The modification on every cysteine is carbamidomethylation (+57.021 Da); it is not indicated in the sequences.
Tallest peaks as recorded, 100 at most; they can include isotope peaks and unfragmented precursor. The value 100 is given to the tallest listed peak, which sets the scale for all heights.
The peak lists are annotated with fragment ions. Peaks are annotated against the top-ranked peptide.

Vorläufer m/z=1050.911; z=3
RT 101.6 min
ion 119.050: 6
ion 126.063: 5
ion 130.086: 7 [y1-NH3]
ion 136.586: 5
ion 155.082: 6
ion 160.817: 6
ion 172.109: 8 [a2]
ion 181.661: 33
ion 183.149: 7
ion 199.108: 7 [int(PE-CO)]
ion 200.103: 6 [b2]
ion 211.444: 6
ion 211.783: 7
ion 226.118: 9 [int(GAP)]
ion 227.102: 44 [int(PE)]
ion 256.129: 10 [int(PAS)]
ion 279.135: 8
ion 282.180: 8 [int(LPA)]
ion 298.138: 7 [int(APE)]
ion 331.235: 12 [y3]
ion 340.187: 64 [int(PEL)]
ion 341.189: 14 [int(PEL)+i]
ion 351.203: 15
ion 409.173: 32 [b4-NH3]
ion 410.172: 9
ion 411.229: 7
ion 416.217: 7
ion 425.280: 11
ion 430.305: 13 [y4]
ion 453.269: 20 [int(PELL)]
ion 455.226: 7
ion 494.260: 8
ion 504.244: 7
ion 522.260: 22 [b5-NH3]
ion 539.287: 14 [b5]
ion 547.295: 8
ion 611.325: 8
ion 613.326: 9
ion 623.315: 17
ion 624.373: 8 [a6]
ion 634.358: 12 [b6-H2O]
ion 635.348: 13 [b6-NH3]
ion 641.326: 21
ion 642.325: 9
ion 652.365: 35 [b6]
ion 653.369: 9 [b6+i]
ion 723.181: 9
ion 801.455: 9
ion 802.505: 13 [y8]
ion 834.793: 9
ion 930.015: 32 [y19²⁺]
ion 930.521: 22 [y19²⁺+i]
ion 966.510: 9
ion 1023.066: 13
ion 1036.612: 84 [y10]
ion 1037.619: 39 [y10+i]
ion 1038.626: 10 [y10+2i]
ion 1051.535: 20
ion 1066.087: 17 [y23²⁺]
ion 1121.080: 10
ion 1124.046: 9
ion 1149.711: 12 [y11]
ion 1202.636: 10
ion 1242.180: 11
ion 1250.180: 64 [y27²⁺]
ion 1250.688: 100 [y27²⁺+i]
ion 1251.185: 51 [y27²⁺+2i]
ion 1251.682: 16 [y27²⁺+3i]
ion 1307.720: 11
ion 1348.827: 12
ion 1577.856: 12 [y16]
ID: QAPELLPASISGGAPLAGGDAQLPHGTTIVALK
ID confidence: 90%
Lower-ranked matches: none found
Modifications: none; Molecular formula: C140H232N38O44; From protein: Proteasome subunit beta (prcB, P9WHT9); Residues: 32-64; Neutral mass: 3149.711 Da

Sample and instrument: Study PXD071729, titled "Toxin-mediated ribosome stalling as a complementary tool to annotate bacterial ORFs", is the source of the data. Taxon: Mycobacterium tuberculosis H37Rv. Digested with trypsin. Recorded on Orbitrap Eclipse.